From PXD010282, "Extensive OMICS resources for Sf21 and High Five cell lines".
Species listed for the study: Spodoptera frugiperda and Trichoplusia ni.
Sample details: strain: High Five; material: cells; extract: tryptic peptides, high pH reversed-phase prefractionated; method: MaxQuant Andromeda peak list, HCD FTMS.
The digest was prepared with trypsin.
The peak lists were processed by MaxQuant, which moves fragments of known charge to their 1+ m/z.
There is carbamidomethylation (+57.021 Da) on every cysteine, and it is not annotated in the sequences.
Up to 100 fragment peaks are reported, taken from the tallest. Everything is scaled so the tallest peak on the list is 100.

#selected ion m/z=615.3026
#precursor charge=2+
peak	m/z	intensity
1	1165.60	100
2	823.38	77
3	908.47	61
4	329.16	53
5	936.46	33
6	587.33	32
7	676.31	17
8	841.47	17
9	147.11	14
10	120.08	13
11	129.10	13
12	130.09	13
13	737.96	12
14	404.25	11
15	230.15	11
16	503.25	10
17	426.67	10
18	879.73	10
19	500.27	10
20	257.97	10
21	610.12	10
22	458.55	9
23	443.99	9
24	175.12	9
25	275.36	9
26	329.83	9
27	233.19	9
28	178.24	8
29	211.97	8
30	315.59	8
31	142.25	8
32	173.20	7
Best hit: RGDPSYFIM[Oxidation]K (very strong, 99%)
Modifications: oxidation on M9; Elemental formula: C55H84N14O16S; Calculated mass: 1228.5910 Da; Error: -0.3 ppm; Explained intensity: 48%; Backbone bonds with an ion: 5 of 9; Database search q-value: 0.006; Species: Trichoplusia ni; Precursor neutral mass: 1228.591 Da; Residues whose order the peaks leave open: R1-D3, P4-Y6
Marked peaks: 120.08 -> imm(F); 129.10 -> y1-H2O; 130.09 -> y1-NH3; 147.11 -> y1; 230.15 -> y2-CH4SO; 329.16 -> b3; 676.31 -> b6; 823.38 -> b7; 908.47 -> a8; 936.46 -> b8